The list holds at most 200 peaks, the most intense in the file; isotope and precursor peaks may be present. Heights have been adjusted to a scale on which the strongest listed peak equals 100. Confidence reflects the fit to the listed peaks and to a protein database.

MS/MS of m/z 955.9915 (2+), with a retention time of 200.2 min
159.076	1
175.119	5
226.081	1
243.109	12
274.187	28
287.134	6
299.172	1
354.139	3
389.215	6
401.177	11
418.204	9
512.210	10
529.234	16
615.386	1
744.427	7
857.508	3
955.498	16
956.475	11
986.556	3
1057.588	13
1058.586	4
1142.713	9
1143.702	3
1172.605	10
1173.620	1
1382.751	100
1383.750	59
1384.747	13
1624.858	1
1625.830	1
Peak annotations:
ion	m/z
y1 +R	175.119
y2 +V	274.187
y3 +D	389.215
y5 +LL	615.386
y6 +E	744.427
y7 +I	857.508
y8 +E	986.556
y9 +A	1057.588
y10 +D	1172.605
y12 +PL	1382.751
y14 +NQ	1624.858
b2 +SA	159.076
b3 +Q	287.134
b4 +N	401.177
b5 +Q	529.234
b5-NH3	512.210
QN internal	243.109
y9 isotope	1058.586
y12 isotope	1383.750
y12 2nd isotope	1384.747
Candidate peptides:
1. SAQNQPLDAEIELLDVR (very strong, 99%)
Modified residues: none | Monoisotopic mass: 1909.9745 Da | Precursor error: -3.2 ppm | Intensity explained: 85% | Protein: Motility protein fimV (fimV, Q88LE1) | Residues: 34-50 | Taxon: Pseudomonas putida | Observed mass: 1909.968 Da | Residues whose order the peaks leave open: S1-A2, P6-L7

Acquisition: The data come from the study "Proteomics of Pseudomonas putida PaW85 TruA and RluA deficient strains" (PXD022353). Taxonomy: Pseudomonas putida KT2440. Digestion: trypsin. The measurements were made on LTQ Orbitrap XL.